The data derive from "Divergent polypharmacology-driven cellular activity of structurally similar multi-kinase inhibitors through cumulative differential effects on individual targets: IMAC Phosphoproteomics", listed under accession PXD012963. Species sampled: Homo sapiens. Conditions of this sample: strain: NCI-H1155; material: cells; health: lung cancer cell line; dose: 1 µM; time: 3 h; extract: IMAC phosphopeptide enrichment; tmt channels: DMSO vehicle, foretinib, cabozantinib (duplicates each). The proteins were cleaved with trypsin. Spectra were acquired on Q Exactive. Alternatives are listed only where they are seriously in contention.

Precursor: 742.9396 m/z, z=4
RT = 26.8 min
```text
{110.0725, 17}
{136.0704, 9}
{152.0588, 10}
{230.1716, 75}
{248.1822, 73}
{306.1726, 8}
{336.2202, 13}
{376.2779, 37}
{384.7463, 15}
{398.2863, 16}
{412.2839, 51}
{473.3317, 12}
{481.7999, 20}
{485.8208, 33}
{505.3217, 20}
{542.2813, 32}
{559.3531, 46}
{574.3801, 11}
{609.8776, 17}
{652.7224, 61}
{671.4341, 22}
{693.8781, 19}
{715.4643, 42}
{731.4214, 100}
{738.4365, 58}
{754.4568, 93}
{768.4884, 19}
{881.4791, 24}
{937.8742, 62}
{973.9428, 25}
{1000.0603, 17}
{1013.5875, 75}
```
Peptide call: [TMT6plex]-K[TMT6plex]VHFFTQDHK[TMT6plex]PSNPLEK[TMT6plex]
How sure: firm, 99%
Mods: a TMT 6/10/11-plex tag on the N-terminus, a TMT 6/10/11-plex tag on K1, a TMT 6/10/11-plex tag on K10 and a TMT 6/10/11-plex tag on K17; Calculated monoisotopic mass: 2967.7106 Da; Error: +6.3 ppm; Bond coverage: 9 of 16; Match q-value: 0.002; Source protein: Protein phosphatase 1A (PPM1A, P35813); Protein positions: 156-172; Observed mass: 2967.729 Da; Residues the ladder does not order: K1-H3, Q7-D8, H9-K10, P11-N13, P14-L15
Labelled peaks:
* 376.28 = y1
* 505.32 = y2
* 715.46 = y4
* 1013.59 = y7
* 754.46 = y9++
* 1000.06 = y13++
* 412.28 = b3++
* 485.82 = b4++
* 559.35 = b5++
* 609.88 = b6++
* 731.42 = b8++
* 652.72 = b10+++
* 738.44 = precursor-H2O++++
* 110.07 = imm(H)
* 230.17 = intact tag